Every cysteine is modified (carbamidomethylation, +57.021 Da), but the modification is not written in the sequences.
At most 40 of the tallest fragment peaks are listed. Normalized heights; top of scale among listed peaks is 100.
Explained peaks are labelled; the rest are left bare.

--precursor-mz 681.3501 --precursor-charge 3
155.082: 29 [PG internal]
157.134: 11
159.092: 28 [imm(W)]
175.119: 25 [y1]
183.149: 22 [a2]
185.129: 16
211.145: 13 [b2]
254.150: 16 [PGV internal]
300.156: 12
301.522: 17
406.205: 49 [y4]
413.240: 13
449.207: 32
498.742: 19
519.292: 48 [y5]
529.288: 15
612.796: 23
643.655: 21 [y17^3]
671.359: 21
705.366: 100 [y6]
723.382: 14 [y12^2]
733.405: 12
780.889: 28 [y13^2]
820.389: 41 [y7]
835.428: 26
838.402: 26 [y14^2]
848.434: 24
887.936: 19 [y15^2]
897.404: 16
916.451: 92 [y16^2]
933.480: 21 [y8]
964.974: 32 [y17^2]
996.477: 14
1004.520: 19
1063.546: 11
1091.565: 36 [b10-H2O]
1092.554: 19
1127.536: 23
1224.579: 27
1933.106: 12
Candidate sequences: {"LPGVDDREQVLDWLSGSR": 0.99}
Molecular formula: C88H140N26O30
Theoretical neutral mass: 2041.0229 Da
Error: +2.7 ppm
Explained intensity: 63%
Backbone bonds with an ion: 12 of 17
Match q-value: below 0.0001

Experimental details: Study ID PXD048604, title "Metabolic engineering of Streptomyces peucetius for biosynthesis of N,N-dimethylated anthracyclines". Organism: Streptomyces peucetius subsp. caesius. The sample was digested using trypsin. Note that the data were acquired on Q Exactive HF with HCD fragmentation.